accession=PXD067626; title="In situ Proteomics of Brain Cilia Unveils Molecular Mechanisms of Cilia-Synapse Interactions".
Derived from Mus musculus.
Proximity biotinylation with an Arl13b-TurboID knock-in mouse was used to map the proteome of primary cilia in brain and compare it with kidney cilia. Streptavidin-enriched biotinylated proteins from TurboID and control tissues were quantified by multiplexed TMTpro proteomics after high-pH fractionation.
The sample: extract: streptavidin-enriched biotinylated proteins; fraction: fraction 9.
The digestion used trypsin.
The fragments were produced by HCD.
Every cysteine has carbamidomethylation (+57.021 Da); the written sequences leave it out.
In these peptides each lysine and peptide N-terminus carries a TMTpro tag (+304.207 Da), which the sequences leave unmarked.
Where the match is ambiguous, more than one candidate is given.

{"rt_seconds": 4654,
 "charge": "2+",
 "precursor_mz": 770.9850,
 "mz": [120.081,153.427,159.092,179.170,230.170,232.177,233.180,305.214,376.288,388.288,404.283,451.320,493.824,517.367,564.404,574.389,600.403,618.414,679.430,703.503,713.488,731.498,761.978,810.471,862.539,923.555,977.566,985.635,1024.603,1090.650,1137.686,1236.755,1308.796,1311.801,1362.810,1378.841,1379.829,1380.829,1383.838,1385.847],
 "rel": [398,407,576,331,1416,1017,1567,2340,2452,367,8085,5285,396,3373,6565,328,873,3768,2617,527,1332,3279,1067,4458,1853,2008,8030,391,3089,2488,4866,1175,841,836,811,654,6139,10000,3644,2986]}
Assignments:
451.320	y(1) +K
564.404	y(2) +I
679.430	y(3) +D
810.471	y(4) +M
923.555	y(5) +I
1024.603	y(6) +T
1137.686	y(7) +L
404.283	b(1) +V
517.367	b(2) +L
618.414	b(3) +T
731.498	b(4) +I
862.539	b(5) +M
977.566	b(6) +D
1090.650	b(7) +I
600.403	b(3)-H2O
713.488	b(4)-H2O
376.288	a(1)
703.503	a(4)
761.978	prec-H2O^2+
305.214	tag ion
First choice: VLTIMDIK
Match confidence: 0.99
Alternative assignments: none close
PTMs: only the fixed ones
Monoisotopic mass: 1539.9555 Da
Precursor error: -0.1 ppm
Share of listed intensity explained: 67%
Backbone bonds with an ion: 7 of 7
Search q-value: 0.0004
Cleavage: one end was not made by the enzyme
Order not fixed by the main ion series: none